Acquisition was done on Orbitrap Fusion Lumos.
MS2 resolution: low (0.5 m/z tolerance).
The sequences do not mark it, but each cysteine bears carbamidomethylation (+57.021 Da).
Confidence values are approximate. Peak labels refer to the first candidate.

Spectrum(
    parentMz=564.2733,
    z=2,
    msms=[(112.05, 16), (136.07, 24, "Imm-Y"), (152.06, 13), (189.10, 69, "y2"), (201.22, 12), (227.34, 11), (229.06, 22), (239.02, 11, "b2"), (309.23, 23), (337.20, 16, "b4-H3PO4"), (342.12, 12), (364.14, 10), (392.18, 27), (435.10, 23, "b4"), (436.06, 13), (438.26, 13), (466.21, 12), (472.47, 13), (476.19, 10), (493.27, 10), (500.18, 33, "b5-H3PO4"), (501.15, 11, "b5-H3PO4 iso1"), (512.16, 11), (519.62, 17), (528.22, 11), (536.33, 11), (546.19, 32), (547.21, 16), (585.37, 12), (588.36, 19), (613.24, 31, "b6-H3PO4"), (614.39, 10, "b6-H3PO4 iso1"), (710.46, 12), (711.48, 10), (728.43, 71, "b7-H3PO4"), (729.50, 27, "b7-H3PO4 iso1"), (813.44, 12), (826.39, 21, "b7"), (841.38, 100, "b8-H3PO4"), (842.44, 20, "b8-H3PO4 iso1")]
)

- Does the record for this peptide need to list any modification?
  Yes, phosphorylation on S2.

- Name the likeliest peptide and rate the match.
  AS(ph)PVYLDILG
Conf.: high, 99%

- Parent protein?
  BDNF/NT-3 growth factors receptor (NTRK2, Q16620), residues 813 to 822.